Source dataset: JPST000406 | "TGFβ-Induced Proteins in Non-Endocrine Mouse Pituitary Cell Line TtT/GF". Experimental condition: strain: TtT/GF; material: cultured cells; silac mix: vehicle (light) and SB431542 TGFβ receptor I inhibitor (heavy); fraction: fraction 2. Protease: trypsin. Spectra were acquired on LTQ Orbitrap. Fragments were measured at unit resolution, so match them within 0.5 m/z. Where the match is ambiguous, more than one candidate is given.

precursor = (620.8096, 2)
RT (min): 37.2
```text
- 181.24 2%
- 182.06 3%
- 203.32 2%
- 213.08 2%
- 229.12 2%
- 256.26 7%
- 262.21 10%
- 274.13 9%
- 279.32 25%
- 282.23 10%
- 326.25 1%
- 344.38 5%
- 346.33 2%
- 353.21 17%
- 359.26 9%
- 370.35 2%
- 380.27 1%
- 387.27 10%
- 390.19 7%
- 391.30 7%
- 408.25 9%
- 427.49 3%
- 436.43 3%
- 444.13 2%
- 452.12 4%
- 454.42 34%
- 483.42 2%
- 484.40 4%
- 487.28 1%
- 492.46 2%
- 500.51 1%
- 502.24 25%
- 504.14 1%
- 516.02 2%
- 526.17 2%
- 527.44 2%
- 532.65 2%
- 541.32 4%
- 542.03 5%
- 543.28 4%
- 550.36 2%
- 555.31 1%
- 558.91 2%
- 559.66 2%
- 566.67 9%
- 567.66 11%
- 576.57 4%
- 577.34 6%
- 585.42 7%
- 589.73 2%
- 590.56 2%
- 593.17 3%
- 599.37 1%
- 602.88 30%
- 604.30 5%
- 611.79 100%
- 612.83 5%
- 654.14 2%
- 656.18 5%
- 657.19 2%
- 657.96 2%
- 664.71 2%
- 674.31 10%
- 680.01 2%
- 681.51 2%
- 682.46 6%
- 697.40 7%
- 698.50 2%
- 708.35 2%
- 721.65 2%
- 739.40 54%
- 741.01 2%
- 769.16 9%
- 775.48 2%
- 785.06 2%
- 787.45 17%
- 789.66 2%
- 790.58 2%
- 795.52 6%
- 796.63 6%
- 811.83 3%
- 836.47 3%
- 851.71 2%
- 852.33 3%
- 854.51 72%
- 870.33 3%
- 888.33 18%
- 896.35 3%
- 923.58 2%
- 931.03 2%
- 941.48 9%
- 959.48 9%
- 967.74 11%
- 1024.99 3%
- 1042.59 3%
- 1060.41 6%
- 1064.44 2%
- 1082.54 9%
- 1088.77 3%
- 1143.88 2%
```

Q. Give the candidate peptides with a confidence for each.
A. ASDLDGDLTATR[+6.0201]
Match probability: 99%
Competing matches: none

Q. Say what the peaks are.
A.
- b(3)-H2O, 256.26
- b(3), 274.13
- y(2), 282.23
- y(3), 353.21
- a(4), 359.26
- b(4), 387.27
- y(4), 454.42
- b(5), 502.24
- b(6)-H2O, 541.32
- y(5)-NH3, 550.36
- y(11) 2+, 585.42
- precursor-H2O 2+, 611.79
- b(7), 674.31
- y(6), 682.46
- y(7), 739.40
- b(8), 787.45
- y(8)-H2O, 836.47
- y(8), 854.51
- b(9)-H2O, 870.33
- b(9), 888.33
- b(10)-H2O, 941.48
- b(10), 959.48
- y(9), 967.74
- b(11)-H2O, 1042.59
- y(10), 1082.54